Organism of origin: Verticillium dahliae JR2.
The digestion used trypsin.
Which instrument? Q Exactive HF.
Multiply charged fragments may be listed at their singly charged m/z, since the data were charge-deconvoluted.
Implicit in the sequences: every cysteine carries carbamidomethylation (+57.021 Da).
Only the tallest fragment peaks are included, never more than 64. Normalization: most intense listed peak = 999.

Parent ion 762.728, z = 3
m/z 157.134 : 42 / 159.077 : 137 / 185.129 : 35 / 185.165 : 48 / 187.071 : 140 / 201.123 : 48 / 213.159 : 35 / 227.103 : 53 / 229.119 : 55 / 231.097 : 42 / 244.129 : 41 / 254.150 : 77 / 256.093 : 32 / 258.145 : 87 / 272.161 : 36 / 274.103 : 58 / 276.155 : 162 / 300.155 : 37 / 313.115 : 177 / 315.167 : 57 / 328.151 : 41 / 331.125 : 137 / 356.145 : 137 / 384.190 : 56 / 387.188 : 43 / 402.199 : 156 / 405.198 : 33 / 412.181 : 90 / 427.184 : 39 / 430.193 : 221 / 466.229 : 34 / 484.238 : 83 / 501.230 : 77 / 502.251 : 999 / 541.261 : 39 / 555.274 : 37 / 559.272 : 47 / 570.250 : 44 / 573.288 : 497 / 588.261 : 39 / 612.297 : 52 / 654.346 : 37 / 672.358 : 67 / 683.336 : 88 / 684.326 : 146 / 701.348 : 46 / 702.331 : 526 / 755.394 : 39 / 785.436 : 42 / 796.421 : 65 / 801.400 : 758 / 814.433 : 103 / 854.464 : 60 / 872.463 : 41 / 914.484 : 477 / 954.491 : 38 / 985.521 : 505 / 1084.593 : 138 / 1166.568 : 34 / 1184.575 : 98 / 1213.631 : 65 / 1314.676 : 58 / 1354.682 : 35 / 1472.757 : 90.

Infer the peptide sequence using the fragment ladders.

The precursor m/z of 762.728 at charge 3+ translates to a neutral mass of 2285.162 Da.

y series, C-terminal end first, starting from the mass of water plus a proton (19.018):
y2 276.155: +257.137 = a gap that could be E + K, or R + T
y3 405.198: +129.043 = E
y4 502.251: +97.053 = P
y5 573.288: +71.037 = A
y6 702.331: +129.043 = E
y7 801.400: +99.069 = V
y8 914.484: +113.084 = L/I
y9 985.521: +71.037 = A
y10 1084.593: +99.072 = V
y11 1213.631: +129.038 = E
y12 1314.676: +101.045 = T
y14 1472.757: +158.081 = a gap that could be A + S, or G + T
From the end of the y ladder to the whole peptide (MH+): 813.41 = a gap, left open

With a proton (1.007) as the starting point, the b ladder from the N-terminus reads:
b ion 187.071: +186.064 = a gap that could be W, or A + D, or E + G
b ion 274.103: +87.032 = S
b ion 331.125: +57.022 = G
b ion 430.193: +99.068 = V
b ion 501.230: +71.037 = A
b ion 588.261: +87.031 = S
b ion 701.348: +113.087 = L/I
b ion 814.433: +113.085 = L/I

Together the steps give <gap 186.064>SGVASLL<gap 158.081>TEVALVEAPE<gap 257.137>, with each open stretch written as its mass. Mass does not tell L from I, so L stands for either.

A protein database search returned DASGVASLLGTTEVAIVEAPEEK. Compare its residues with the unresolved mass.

DA weighs 186.064, for the gap of 186.064.
GT weighs 158.069, for the gap of 158.081.
EK weighs 257.138, for the gap of 257.137.
Its calculated mass is 2285.164 Da, and the precursor gives 2285.162.

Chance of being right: 99%
Assigned peaks: int AI-CO (157.134); a2 (159.077); int AI (185.129); int IV-CO (185.165); b2 (187.071); int SL (201.123); int IV (213.159); int PE (227.103); int EV (229.119); int TE (231.097); int SGV (244.129); int ASL-H2O (254.150); b3-H2O (256.093); y2-H2O (258.145); int ASL (272.161); b3 (274.103); y2 (276.155); int EVA (300.155); b4-H2O (313.115); int ASGV (315.167); b4 (331.125); int PEE (356.145); y3-H2O (387.188); a5 (402.199); y3 (405.198); b5-H2O (412.181); int EAPE (427.184); b5 (430.193); y4-H2O (484.238); b6 (501.230); y4 (502.251); y5-H2O (555.274); b7-H2O (570.250); y5 (573.288); b7 (588.261); b8-H2O (683.336); y6-H2O (684.326); b8 (701.348); y6 (702.331); b9-H2O (796.421); y7 (801.400); b9 (814.433); y8 (914.484); b11-H2O (954.491); y9 (985.521); y10 (1084.593); b13-H2O (1184.575); y11 (1213.631); y12 (1314.676); b15-H2O (1354.682); y14 (1472.757)